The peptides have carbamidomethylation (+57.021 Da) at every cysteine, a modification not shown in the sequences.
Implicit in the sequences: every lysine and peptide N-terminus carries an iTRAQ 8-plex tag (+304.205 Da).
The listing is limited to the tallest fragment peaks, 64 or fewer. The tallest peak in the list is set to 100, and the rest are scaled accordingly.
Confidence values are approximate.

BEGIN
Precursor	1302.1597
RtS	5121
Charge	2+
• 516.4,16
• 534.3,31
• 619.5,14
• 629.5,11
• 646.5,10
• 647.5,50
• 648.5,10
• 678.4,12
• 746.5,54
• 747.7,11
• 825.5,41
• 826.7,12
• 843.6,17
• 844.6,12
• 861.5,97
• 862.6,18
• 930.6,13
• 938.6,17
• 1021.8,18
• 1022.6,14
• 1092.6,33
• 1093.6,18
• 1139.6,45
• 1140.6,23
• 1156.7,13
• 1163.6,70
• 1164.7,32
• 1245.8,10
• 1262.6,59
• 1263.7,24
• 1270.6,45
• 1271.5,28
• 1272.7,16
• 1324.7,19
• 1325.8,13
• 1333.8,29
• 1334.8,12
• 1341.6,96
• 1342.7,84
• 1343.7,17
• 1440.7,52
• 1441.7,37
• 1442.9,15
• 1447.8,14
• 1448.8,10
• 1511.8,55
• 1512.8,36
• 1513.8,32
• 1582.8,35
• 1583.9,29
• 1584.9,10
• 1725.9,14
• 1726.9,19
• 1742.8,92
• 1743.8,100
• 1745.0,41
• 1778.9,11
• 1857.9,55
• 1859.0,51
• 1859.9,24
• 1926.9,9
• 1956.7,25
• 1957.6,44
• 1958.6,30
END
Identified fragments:
y6+ 678.4
y7+ +F 825.5
y8+ +I 938.6
y9+ +W(diox) 1156.7
y10+ +N 1270.6
y11+ +A 1341.6
y12+ +V 1440.7
y13+ +A 1511.8
y14+ +A 1582.8
y15+ +C 1742.8
y16+ +D 1857.9
b2+ +TQ 534.3
b3+ +I 647.5
b4+ +V 746.5
b5+ +D 861.5
b7+ +CA 1092.6
b8+ +A 1163.6
b9+ +V 1262.6
b10+ +A 1333.8
b11+ +N 1447.8
b13+ +W(diox)I 1778.9
y9-NH3+ 1139.6
y11-NH3+ 1324.7
b2-H2O+ 516.4
b3-H2O+ 629.5
b5-H2O+ 843.6
b9-NH3+ 1245.8
a3+ 619.5
b3+ iso1 648.5
y7+ iso1 826.7
b5+ iso1 862.6
b7+ iso1 1093.6
y9-NH3+ iso1 1140.6
b8+ iso1 1164.7
b9+ iso1 1263.7
y10+ iso1 1271.5
y11-NH3+ iso1 1325.8
b10+ iso1 1334.8
y11+ iso1 1342.7
y12+ iso1 1441.7
b11+ iso1 1448.8
y13+ iso1 1512.8
y14+ iso1 1583.9
y15+ iso1 1743.8
y16+ iso1 1859.0
Plausible peptides: {"TQIVDCAAVANW(diox)IFSSELSR": 0.90}
PTMs: dioxidation on W12; Formula: C106[13C]7H179N30[15N]O37S; Calculated monoisotopic mass: 2602.3004 Da; Error: +1.7 ppm; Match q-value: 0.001

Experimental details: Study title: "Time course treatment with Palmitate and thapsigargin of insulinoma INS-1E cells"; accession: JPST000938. Sample species: Rattus rattus. Sample conditions: material: INS-1E insulinoma cells; strain: INS-1E. The peptides come from proteins digested with trypsin. Note that the data were acquired on LTQ Orbitrap Velos with CID fragmentation. Fragment tolerance: 0.5 m/z.